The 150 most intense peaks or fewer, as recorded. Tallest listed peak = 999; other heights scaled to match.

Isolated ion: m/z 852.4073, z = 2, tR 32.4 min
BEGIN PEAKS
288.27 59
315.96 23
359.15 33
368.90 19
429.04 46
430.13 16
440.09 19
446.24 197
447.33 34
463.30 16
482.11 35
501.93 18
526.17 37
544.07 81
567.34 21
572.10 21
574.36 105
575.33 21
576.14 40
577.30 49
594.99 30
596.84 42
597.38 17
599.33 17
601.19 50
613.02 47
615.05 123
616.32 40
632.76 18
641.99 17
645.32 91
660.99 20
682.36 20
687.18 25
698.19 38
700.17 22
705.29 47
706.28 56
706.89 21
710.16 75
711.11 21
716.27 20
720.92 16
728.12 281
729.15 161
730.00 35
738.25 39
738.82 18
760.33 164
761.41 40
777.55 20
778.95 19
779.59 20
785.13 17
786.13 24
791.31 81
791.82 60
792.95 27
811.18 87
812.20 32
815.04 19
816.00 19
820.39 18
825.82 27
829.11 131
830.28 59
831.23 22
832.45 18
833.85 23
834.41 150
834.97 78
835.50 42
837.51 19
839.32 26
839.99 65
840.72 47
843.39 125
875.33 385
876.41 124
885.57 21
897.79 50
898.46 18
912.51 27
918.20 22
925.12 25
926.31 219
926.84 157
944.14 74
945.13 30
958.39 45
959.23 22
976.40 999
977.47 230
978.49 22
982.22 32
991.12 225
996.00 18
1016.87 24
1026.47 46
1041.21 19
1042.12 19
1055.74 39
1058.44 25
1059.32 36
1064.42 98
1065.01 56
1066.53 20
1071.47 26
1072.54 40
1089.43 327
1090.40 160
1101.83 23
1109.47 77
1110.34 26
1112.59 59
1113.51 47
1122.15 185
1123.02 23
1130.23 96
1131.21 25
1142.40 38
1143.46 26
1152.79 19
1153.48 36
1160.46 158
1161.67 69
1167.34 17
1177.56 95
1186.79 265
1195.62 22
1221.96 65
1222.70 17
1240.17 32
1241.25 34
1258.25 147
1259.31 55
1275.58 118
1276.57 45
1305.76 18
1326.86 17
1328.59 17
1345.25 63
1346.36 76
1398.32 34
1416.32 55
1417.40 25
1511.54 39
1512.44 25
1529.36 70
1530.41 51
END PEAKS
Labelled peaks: 288.27 y2; 359.15 y3; 446.24 y4; 447.33 y4 13C; 526.17 b5-18; 544.07 b5; 574.36 y5; 575.33 y5 13C; 615.05 b6; 645.32 y6; 700.17 a7; 710.16 b7-18; 711.11 b7-18 13C; 728.12 b7; 729.15 b7 13C; 760.33 y7; 761.41 y7 13C; 811.18 b8-18; 812.20 b8-18 13C; 829.11 b8; 830.28 b8 13C; 843.39 precursor-18(2+); 875.33 y8; 876.41 y8 13C; 926.31 b9-18; 958.39 y9-18; 976.40 y9; 977.47 y9 13C; 1059.32 b10; 1071.47 y10-18; 1089.43 y10; 1090.40 y10 13C; 1130.23 b11; 1131.21 b11 13C; 1142.40 y11-18; 1160.46 y11; 1258.25 b12; 1259.31 b12 13C; 1275.58 y12; 1276.57 y12 13C; 1511.54 b15-18
Potential peptides:
* LDEADALTDDAQSALR - 99%
Modifications: none
Molecular formula: C69H114N20O30
Monoisotopic mass: 1702.8010 Da
Precursor mass error: -0.5 ppm
Share of listed intensity explained: 54%
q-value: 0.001
Protein's organism: Halobacterium salinarum
Measured neutral mass: 1702.800 Da
Order not fixed by the main ion series: L1-A4, L15-R16

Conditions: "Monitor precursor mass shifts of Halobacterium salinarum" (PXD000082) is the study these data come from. Species in the dataset: Halobacterium salinarum and Homo sapiens. Experimental condition: strain: NRC-1; material: gas vesicle-depleted cell lysate; medium: complex Halobacterium medium with trace metals (CM+). The digesting enzyme was trypsin. MS2 spectra: CID, acquired on LTQ Orbitrap. MS2 resolution: low (0.5 m/z tolerance).